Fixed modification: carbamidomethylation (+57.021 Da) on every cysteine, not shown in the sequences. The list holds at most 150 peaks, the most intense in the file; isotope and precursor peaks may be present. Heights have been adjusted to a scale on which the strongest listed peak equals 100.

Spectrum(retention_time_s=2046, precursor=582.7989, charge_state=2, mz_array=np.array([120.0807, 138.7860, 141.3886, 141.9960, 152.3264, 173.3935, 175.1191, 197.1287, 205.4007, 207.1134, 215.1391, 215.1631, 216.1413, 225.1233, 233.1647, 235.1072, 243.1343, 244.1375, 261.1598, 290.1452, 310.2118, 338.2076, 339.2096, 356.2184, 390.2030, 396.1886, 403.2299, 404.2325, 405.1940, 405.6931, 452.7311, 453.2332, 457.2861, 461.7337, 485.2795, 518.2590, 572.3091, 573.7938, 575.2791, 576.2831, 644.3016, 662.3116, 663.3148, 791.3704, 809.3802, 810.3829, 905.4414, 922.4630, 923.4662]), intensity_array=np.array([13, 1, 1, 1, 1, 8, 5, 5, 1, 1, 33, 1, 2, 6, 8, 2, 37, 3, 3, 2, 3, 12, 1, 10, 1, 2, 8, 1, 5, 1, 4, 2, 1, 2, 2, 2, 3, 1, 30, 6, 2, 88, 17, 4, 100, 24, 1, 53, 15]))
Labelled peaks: immonium F at 120.0807, y1 at 175.1191, int(FS-CO) at 207.1134, a2 at 215.1391, a2+i at 216.1413, b2-H2O at 225.1233, int(LF-CO) at 233.1647, int(FS) at 235.1072, b2 at 243.1343, b2+i at 244.1375, int(LF) at 261.1598, y2 at 290.1452, b3-H2O at 338.2076, b3-H2O+i at 339.2096, b3 at 356.2184, y7-H2O^2 at 396.1886, y3 at 403.2299, y3+i at 404.2325, y7^2 at 405.1940, y7^2+i at 405.6931, y8-H2O^2 at 452.7311, y8-H2O^2+i at 453.2332, y8^2 at 461.7337, b4-H2O at 485.2795, y4 at 518.2590, b5-H2O at 572.3091, prec-H2O^2 at 573.7938, y5 at 575.2791, y5+i at 576.2831, y6-H2O at 644.3016, y6 at 662.3116, y6+i at 663.3148, y7-H2O at 791.3704, y7 at 809.3802, y7+i at 810.3829, y8-NH3 at 905.4414, y8 at 922.4630, y8+i at 923.4662
Best hit: ELLFSGDIDR
Confidence in the match: 0.99
Calculated monoisotopic mass: 1163.5823 Da
Intensity explained: 95%
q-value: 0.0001
Protein match: SPBc2 prophage-derived glycosyltransferase SunS (sunS1, A0A0D8FWE2)
Protein's organism: Ferrimicrobium acidiphilum
Neutral mass: 1163.583 Da
Residues the ladder does not order: E1-L2

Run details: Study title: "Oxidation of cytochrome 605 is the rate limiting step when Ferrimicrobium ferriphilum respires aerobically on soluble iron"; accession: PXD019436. Sample source (organism): Ferrimicrobium acidiphilum DSM 19497. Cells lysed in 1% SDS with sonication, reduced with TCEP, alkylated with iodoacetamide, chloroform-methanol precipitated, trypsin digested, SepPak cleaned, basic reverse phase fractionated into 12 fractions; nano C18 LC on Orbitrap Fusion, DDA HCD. The sample: run type: fraction series; strain: DSM 19497; material: cells; fraction: basic reverse phase fraction 06. Cleaved with trypsin. Instrument used: Orbitrap Fusion. Fragmentation used: HCD.